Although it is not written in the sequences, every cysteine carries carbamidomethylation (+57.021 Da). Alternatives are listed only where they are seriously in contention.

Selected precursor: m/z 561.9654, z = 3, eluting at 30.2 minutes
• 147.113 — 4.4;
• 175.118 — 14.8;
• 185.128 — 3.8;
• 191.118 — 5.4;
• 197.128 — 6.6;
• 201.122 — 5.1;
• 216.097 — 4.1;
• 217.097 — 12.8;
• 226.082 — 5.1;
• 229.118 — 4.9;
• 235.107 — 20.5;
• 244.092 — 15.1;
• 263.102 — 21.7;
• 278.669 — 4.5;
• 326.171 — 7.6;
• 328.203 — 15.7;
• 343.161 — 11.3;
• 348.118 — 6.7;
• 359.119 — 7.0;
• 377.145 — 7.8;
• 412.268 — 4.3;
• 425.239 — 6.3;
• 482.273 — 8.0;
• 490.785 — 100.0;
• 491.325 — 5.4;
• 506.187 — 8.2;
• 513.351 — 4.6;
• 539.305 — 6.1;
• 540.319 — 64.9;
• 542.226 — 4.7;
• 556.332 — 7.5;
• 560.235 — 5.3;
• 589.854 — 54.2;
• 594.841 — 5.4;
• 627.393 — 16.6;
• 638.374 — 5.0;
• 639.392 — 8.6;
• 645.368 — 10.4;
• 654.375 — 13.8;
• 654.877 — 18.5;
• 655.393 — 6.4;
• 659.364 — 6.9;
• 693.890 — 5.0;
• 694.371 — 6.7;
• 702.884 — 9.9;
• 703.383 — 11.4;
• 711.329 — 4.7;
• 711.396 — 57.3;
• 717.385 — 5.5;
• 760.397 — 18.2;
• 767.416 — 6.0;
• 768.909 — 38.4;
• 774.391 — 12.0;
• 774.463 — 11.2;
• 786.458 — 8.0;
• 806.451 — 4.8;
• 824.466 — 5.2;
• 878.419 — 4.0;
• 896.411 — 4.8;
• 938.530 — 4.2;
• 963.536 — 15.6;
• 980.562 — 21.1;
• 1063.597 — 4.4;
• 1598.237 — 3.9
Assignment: FDNEVVPVEVPQRR - confident
Elemental formula: C74H118N22O23 | Precursor error: +0.2 ppm | Intensity explained: 78% | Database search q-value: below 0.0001 | From protein: acetyl-CoA C-acetyltransferase (Fjoh_4612, A5FB08) | Position in protein: 195-208 | Precursor neutral mass: 1682.874 Da | Order not fixed by the main ion series: P7-E9, P11-R13
Peaks accounted for: 175.12 y1; 197.13 int VP; 201.12 int EV-CO; 216.10 int NE-CO; 226.08 int NE-H2O; 229.12 int EV; 235.11 a2; 244.09 int NE; 263.10 b2; 278.67 y4^2; 326.17 int PVE; 328.20 y5^2; 343.16 int NEV; 359.12 int DNE; 377.15 b3; 425.24 int EVVP; 482.27 y8-NH3^2; 490.79 y8^2; 506.19 b4; 539.31 y4-NH3; 540.32 y9^2; 556.33 y4; 589.85 y10^2; 638.37 y5-NH3; 645.37 y11-H2O^2; 654.38 y11^2; 654.88 y11^2 M+1; 655.39 y5; 702.88 y12-NH3^2; 703.38 y12-NH3^2 M+1; 711.40 y12^2; 760.40 y13-NH3^2; 767.42 y6-NH3; 768.91 y13^2; 963.54 y8-NH3; 980.56 y8

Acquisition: The biological source of the sample is Flavobacterium johnsoniae UW101. The sample: strain: UW101; extract: SDS-PAGE gel bands, trypsin digest. Protease for the digest: trypsin. Instrument of acquisition: Orbitrap Fusion Lumos.